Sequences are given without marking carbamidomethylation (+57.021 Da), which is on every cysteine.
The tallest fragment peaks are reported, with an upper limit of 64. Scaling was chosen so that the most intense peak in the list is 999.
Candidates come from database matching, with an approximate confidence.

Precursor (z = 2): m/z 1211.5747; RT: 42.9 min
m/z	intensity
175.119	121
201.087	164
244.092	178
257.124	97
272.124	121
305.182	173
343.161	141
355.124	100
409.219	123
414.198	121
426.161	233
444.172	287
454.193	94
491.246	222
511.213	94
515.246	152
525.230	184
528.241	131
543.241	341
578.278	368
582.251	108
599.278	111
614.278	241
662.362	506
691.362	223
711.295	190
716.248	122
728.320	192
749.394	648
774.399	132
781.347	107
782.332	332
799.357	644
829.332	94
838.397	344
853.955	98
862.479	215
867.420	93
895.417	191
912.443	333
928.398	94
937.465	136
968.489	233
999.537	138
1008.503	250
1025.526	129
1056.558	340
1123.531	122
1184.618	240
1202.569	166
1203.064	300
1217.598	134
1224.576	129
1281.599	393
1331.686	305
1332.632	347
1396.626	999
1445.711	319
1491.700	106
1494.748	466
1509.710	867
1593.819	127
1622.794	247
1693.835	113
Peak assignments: y1 +R (175.119), y3 +YA (409.219), y6 +PGV (662.362), y7 +S (749.394), y8 +I (862.479), y9 +H (999.537), y10 +G (1056.558), y11 +Q (1184.618), y12 +F (1331.686), y13 +Y (1494.748), y14 +V (1593.819), y15++ +L (853.955), y18++ +GGD (968.489), b2 +NE (244.092), b7 (716.248), b8 +L (829.332), b9 +V (928.398), b3-NH3 (355.124), parent-H2O++ (1202.569), parent-NH3++ (1203.064), int(GGDL) (343.161)
Putative IDs: {"NEQDGGDLVYFQGHISPGVYAR": 0.99}
PTMs: none
Molecular formula: C107H156N30O35
Calculated mass: 2421.1349 Da
Precursor mass error: -0.0 ppm
Looks chimeric with: AEAGDVANAILDGTDAVM(+15.99)LSGESAK/2 at m/z 1211.08, with b2 (201.087), b3 (272.124), y3 (305.182), b5 (444.172), y5 (491.246), b6 (543.241), y6 (578.278), b7 (614.278), y7 (691.362), b8 (728.320), b9 (799.357), y8 (838.397), b10 (912.443), y9 (937.465), y10 (1008.503), b11 (1025.526), y11 (1123.531), y12 (1224.576), y13 (1281.599), y14 (1396.626), y15 (1509.710), y16 (1622.794), y17 (1693.835)

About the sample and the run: Enzyme: trypsin. Fragmentation by HCD; spectra measured on Orbitrap Exploris 480.